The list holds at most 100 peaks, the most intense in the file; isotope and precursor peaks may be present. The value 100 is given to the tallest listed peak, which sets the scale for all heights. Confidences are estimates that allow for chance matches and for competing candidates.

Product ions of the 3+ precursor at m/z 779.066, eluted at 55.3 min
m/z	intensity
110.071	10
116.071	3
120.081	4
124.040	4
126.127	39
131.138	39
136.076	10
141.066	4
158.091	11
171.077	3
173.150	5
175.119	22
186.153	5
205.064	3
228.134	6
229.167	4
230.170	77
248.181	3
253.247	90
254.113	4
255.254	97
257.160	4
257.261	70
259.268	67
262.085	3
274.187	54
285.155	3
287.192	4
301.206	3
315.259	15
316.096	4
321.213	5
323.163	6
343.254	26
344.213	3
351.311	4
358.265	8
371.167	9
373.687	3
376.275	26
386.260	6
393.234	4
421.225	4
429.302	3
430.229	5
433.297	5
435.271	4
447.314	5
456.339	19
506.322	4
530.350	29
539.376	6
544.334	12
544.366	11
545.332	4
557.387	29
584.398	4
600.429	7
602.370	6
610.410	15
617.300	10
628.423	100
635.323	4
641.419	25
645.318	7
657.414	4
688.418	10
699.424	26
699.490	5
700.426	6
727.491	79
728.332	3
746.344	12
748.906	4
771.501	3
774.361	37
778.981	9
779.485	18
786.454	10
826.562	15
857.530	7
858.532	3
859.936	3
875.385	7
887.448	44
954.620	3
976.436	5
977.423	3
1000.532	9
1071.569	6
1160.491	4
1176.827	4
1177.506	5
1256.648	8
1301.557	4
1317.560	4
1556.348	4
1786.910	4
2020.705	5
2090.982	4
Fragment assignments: 175.119 = y1 +R, 274.187 = y2 +V, 617.300 = y5 +NND, 746.344 = y6 +E, 875.385 = y7 +E, 976.436 = y8 +T, 1177.506 = y10 +NS, 343.254 = b1 +(tmt)-I, 456.339 = b2 +L, 557.387 = b3 +T, 628.423 = b4 +A, 727.491 = b5 +V, 826.562 = b6 +V, 954.620 = b7 +Q, 158.091 = y1-NH3, 257.160 = y2-NH3, 728.332 = y6-H2O, 1160.491 = y10-NH3, 1317.560 = y12-CH4SO, 539.376 = b3-H2O, 610.410 = b4-H2O, 315.259 = a1, 600.429 = a4, 285.155 = internal VQG, 230.170 = whole tag, 126.127 = reporter ion, 131.138 = reporter ion
Top hit: (tmt)-ILTAVVQGM(ox)NSTEENNDVR
Confidence: confident, 99%
Modified residues: a TMT 6/10/11-plex tag on the N-terminus and oxidation on M9
Theoretical neutral mass: 2334.1688 Da
Explained intensity: 42%
Backbone bonds with an ion: 14 of 18
From protein: Importin subunit beta-1 (KIW84_070679, A0A9D4ZUS0)

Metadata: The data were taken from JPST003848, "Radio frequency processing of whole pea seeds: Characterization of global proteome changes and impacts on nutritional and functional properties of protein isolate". The origin of the sample is Lathyrus oleraceus subsp. oleraceus. Sample conditions: material: seed protein isolate. The digestion used trypsin. The instrument in this experiment was Q Exactive.